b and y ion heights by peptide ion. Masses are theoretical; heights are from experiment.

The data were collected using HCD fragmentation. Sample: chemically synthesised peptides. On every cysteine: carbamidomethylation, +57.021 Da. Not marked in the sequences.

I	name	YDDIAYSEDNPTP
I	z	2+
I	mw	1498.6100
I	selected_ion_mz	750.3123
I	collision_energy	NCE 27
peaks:
116.0706, 100 (y1)
217.1183, 8 (y2)
279.0975, 13 (b2)
314.1711, 27 (y3)
394.1245, 81 (b3)
507.2086, 16 (b4)
578.2457, 31 (b5)
741.3090, 41 (b6)
759.3156, 15 (y7)
828.3410, 5 (b7)
922.3788, 9 (y8)
957.3836, 5 (b8)
993.4160, 6 (y9)
1072.4105, 8 (b9)
1186.4535, 25 (b10)
1384.5540, 8 (b12)

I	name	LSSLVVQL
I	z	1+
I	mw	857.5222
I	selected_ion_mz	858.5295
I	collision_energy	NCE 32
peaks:
201.1234, 42 (b2)
260.1605, 40 (y2)
288.1554, 65 (b3)
359.2289, 46 (y3)
401.2395, 78 (b4)
458.2973, 10 (y4)
500.3079, 100 (b5)
571.3813, 7 (y5)
599.3763, 20 (b6)
727.4349, 36 (b7)
745.4454, 21 (y7)

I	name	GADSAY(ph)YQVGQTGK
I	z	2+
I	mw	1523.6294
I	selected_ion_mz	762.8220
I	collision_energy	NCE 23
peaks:
129.0659, 7 (b2)
147.1128, 3 (y1)
204.1343, 18 (y2)
244.0928, 16 (b3)
305.1819, 30 (y3)
331.1248, 20 (b4)
402.1619, 27 (b5)
433.2405, 10 (y4)
490.2620, 100 (y5)
562.2446, 2 (y9^2+)
589.3304, 44 (y6)
597.7632, 10 (y10^2+)
641.2792, 40 (y11^2+)
645.1916, 29 (b6)
698.7927, 28 (y12^2+)
717.3890, 30 (y7)
734.3112, 2 (y13^2+)
808.2549, 16 (b7)
880.4523, 78 (y8)
936.3135, 18 (b8)
1035.3820, 34 (b9)
1092.4034, 5 (b10)
1123.4819, 84 (y9)
1194.5190, 34 (y10)
1220.4619, 11 (b11)
1281.5511, 12 (y11)
1321.5096, 5 (b12)
1378.5311, 2 (b13)
1396.5780, 2 (y12)

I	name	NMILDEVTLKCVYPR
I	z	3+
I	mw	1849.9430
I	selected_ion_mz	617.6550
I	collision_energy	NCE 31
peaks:
175.1190, 7 (y1)
246.0907, 36 (b2)
272.1717, 11 (y2)
359.1747, 20 (b3)
411.7182, 3 (y6^2+)
435.2350, 9 (y3)
468.2602, 2 (y7^2+)
472.2588, 1 (b4)
518.7841, 10 (y8^2+)
534.3035, 5 (y4)
568.3182, 11 (y9^2+)
632.8395, 15 (y10^2+)
690.3530, 44 (y11^2+)
694.3341, 26 (y5)
746.8951, 100 (y12^2+)
803.4371, 68 (y13^2+)
822.4291, 20 (y6)
868.9573, 3 (y14^2+)
935.5131, 12 (y7)
1036.5608, 23 (y8)
1135.6293, 7 (y9)
1264.6719, 2 (y10)
1379.6987, 5 (y11)

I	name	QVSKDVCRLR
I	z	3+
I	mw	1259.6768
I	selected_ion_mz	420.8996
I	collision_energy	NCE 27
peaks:
175.1190, 7 (y1)
352.2052, 50 (y5^2+)
409.7187, 23 (y6^2+)
473.7662, 10 (y7^2+)
517.2822, 100 (y8^2+)
566.8164, 13 (y9^2+)